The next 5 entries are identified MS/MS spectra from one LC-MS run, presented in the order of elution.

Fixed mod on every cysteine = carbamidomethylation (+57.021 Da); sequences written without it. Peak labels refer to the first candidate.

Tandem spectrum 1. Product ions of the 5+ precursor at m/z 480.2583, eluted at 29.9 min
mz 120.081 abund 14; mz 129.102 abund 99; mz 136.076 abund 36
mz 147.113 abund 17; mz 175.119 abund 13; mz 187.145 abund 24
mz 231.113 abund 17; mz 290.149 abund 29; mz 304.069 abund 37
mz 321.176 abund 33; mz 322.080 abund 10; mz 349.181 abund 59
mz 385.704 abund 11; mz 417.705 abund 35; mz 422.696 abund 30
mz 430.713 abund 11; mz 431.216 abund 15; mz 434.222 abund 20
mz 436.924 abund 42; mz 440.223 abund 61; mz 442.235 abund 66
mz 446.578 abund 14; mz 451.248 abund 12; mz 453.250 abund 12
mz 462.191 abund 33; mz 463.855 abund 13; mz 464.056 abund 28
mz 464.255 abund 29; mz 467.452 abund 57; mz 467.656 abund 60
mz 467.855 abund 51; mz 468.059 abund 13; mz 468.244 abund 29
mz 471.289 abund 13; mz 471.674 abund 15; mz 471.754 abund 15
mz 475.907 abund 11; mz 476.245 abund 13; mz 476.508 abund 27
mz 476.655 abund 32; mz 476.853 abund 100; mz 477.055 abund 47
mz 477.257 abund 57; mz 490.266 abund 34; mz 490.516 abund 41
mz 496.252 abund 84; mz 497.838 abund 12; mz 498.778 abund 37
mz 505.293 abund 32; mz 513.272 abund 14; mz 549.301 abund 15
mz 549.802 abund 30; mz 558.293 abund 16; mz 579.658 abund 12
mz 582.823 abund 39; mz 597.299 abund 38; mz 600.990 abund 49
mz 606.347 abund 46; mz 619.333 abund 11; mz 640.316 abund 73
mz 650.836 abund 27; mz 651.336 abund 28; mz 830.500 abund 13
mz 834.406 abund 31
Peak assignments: 120.08 is imm(F), 175.12 is y1, 290.15 is y5-H2O++, 349.18 is y3, 434.22 is b11+++, 440.22 is b4, 442.24 is y8++, 476.66 is precursor-H2O^5, 476.85 is precursor-NH3^5, 477.06 is precursor-NH3^5 isotope, 477.26 is precursor-NH3^5 2nd isotope, 490.27 is y9-NH3++, 496.25 is y4, 498.78 is y9++, 513.27 is b9++, 549.30 is y10++, 558.29 is b15+++, 597.30 is y5, 600.99 is b16+++, 650.84 is b11++, 651.34 is b11++ isotope
Putative peptide: ARPDAEKKEM(+15.99)KTITGKTFSSR
Confidence: very strong, 99%
Other candidates: none found
Explained intensity: 41%

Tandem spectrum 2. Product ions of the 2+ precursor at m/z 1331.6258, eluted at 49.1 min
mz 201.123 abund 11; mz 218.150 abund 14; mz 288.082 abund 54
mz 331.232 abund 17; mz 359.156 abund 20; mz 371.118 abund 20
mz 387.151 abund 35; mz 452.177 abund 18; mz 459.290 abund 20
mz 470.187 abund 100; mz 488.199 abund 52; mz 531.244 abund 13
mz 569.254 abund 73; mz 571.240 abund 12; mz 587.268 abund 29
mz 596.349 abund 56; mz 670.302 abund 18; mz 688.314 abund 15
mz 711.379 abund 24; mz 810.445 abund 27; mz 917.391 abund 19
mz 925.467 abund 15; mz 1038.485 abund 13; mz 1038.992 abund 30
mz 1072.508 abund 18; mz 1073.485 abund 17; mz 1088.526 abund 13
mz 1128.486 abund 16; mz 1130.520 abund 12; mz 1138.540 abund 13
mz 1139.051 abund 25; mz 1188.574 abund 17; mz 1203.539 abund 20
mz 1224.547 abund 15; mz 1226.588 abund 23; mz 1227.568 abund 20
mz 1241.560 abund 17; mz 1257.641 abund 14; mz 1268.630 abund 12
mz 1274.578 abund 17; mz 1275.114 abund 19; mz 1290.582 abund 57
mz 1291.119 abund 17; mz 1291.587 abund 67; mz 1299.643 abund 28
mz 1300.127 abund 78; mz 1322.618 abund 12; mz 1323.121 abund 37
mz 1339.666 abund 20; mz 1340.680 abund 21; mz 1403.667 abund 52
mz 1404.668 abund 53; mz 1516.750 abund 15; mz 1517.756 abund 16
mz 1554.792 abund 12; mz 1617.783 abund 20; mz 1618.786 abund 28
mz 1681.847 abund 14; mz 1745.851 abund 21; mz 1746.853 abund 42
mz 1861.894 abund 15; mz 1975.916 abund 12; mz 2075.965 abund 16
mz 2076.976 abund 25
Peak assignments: 201.12 is y2-NH3, 218.15 is y2, 288.08 is b3, 331.23 is y3, 359.16 is a4, 387.15 is b4, 459.29 is y4, 470.19 is b5-H2O, 488.20 is b5, 569.25 is b6-H2O, 587.27 is b6, 596.35 is y5, 670.30 is b7-H2O, 688.31 is b7, 711.38 is y6, 810.45 is y7, 917.39 is b9, 925.47 is y8, 1038.49 is y19++, 1038.99 is y19++ isotope, 1072.51 is y9, 1128.49 is b12-H2O, 1138.54 is y21++, 1139.05 is y21++ isotope, 1203.54 is y10, 1226.59 is y11-CH4SO, 1241.56 is b13-H2O, 1290.58 is y11, 1291.59 is y11 isotope, 1322.62 is precursor-H2O++, 1323.12 is precursor-NH3++, 1339.67 is y12-CH4SO, 1340.68 is y12-CH4SO isotope, 1403.67 is y12, 1404.67 is y12 isotope, 1516.75 is y13, 1517.76 is y13 isotope, 1617.78 is y14, 1618.79 is y14 isotope, 1681.85 is y16-CH4SO, 1745.85 is y16, 1746.85 is y16 isotope, 2075.97 is y19, 2076.98 is y19 isotope
Putative peptide: DGDVTVTNDGATILSMM(+15.99)DVDHQIAK
Confidence: strong, 95%
Other candidates: none found
Explained intensity: 77%

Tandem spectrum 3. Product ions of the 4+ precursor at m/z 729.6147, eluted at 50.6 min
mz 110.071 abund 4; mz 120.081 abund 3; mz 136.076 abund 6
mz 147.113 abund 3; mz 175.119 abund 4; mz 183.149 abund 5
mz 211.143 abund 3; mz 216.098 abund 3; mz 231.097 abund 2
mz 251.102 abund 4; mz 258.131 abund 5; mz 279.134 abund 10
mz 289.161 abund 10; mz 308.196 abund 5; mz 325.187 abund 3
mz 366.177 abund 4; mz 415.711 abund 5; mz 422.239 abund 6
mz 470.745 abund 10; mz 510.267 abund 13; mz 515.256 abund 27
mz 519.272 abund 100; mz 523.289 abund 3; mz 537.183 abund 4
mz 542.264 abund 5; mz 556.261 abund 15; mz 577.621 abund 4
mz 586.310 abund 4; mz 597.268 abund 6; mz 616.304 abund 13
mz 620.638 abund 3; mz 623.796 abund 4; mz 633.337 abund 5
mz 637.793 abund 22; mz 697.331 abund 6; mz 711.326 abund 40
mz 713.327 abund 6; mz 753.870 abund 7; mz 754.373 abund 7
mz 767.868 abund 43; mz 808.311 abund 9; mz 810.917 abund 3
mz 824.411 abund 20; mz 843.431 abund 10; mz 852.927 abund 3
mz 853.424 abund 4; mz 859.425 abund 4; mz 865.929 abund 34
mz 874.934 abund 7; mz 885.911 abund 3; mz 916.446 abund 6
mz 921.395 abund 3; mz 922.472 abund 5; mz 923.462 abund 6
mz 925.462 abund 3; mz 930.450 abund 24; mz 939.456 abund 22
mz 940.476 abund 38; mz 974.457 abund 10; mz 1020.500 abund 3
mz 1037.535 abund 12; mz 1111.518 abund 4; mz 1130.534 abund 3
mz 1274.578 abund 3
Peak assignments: 110.07 is imm(H), 120.08 is imm(F), 136.08 is imm(Y), 175.12 is y1, 183.15 is internal-PL-CO, 211.14 is internal-PL, 216.10 is internal-NT, 231.10 is internal-TE, 258.13 is y4++, 289.16 is y2, 308.20 is internal-PPL, 325.19 is internal-PLN, 422.24 is internal-PPLN, 470.75 is y8++, 510.27 is y9-H2O++, 515.26 is y4, 519.27 is y9++, 523.29 is internal-PPLNT, 556.26 is b9++, 616.30 is y5, 633.34 is b5, 637.79 is b10++, 711.33 is b11++, 713.33 is y6-NH3, 767.87 is b12++, 824.41 is b13++, 843.43 is y7, 859.43 is b7, 865.93 is b14-H2O++, 874.93 is b14++, 922.47 is y8-H2O, 923.46 is y8-NH3, 930.45 is b15-H2O++, 939.46 is b15++, 940.48 is y8, 974.46 is b8, 1020.50 is y9-NH3, 1037.54 is y9, 1111.52 is b9, 1274.58 is b10
Putative peptide: YLRAEPEDHYFLLTEPPLNTPENR isolated at M+1
Confidence: strong, 90%
Other candidates: none found
Explained intensity: 83%

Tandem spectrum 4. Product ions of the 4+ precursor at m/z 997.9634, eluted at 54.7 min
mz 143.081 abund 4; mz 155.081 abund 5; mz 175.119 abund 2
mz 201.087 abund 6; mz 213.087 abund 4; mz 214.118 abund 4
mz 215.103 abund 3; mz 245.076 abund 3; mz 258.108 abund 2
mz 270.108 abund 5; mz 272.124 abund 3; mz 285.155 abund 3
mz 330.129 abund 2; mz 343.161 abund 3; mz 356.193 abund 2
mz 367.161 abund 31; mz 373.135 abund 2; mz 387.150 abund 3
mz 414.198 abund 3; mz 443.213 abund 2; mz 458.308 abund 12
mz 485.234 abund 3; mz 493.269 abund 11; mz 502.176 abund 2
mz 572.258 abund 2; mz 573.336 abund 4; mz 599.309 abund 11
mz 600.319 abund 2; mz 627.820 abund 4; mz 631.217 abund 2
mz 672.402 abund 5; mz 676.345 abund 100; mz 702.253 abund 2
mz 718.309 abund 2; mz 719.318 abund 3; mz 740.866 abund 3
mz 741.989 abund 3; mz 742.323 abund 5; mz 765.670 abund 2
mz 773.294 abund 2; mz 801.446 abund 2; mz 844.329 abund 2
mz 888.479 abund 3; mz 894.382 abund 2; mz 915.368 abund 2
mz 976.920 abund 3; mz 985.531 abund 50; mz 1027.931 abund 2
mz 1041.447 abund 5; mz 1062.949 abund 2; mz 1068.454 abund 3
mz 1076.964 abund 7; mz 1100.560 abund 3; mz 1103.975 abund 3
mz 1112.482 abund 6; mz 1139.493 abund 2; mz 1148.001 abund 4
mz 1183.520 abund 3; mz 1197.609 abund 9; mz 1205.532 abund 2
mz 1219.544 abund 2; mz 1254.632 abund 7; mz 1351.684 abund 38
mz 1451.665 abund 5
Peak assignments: 143.08 is internal-AA, 155.08 is internal-PG, 175.12 is y1, 201.09 is internal-EA, 213.09 is internal-PD, 214.12 is internal-AAA, 215.10 is b2, 245.08 is internal-DE, 258.11 is internal-EQ, 270.11 is internal-GPD, 272.12 is internal-EAA, 285.16 is internal-AAAA, 330.13 is internal-EEA, 343.16 is internal-EAAA, 367.16 is internal-PGPD, 373.14 is internal-DEQ, 387.15 is internal-EQE, 443.21 is b4, 458.31 is y4, 493.27 is y9++, 502.18 is internal-DEQE, 572.26 is b5, 573.34 is y5, 599.31 is y11++, 627.82 is y12++, 672.40 is y6, 676.35 is y13++, 719.32 is b6, 740.87 is y14++, 801.45 is y7, 888.48 is y8, 976.92 is b16++, 985.53 is y9, 1041.45 is b17++, 1068.45 is b18-NH3++, 1076.96 is b18++, 1100.56 is y10, 1103.98 is b19-NH3++, 1112.48 is b19++, 1139.49 is b20-NH3++, 1148.00 is b20++, 1183.52 is b21++, 1197.61 is y11, 1205.53 is b10, 1254.63 is y12, 1351.68 is y13, 1451.67 is b12
Putative peptide: VDIDEFDENKFVDEQEEAAAAAAEPGPDPSEVDGLLR isolated at M+1
Confidence: strong, 90%
Other candidates: none found
Explained intensity: 91%

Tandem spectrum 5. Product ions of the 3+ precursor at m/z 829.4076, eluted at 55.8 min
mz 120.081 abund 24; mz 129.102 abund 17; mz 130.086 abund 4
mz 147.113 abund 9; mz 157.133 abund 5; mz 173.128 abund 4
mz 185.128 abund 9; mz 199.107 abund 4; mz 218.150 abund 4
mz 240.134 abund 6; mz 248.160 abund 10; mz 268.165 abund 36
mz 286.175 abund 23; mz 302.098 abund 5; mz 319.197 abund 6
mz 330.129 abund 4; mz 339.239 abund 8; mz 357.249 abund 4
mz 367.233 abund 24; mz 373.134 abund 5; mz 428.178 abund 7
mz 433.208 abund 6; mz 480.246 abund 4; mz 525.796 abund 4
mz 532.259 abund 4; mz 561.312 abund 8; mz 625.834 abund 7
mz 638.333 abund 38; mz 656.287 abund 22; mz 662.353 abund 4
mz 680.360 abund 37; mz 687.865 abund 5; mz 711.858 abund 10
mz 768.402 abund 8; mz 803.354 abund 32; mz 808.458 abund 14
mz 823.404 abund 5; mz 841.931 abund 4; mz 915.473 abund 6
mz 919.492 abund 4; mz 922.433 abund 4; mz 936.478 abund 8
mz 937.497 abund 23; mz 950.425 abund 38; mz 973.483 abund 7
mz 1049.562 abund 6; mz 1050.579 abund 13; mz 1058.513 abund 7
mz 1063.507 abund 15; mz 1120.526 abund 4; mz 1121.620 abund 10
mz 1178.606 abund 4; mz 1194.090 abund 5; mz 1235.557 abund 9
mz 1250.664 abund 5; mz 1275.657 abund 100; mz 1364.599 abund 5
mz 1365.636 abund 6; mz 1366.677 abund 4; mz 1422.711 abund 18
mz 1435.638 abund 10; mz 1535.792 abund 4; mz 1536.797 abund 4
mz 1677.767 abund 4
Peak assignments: 120.08 is imm(F), 129.10 is y1-H2O, 130.09 is y1-NH3, 147.11 is y1, 199.11 is b2, 248.16 is y2, 302.10 is internal-GDE, 319.20 is y3, 330.13 is internal-VDD, 373.13 is internal-GDEA, 433.21 is internal-FIGD, 525.80 is y9++, 561.31 is y10++, 625.83 is y11++, 662.35 is y6-H2O, 680.36 is y6, 711.86 is y13++, 768.40 is y14++, 808.46 is y7, 823.40 is precursor-H2O+++, 841.93 is y15++, 915.47 is y16++, 919.49 is y8-H2O, 937.50 is y8, 1050.58 is y9, 1121.62 is y10, 1194.09 is y21++, 1250.66 is y11, 1422.71 is y13, 1535.79 is y14, 1536.80 is y14 isotope
Putative peptide: (+42.01)-GVDDLDFFIGDEAIEKPTYATK
Confidence: very strong, 99%
Other candidates: none found
Explained intensity: 38%

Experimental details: Biological source: Homo sapiens. Peptides were generated by digestion with trypsin. Acquired with HCD fragmentation.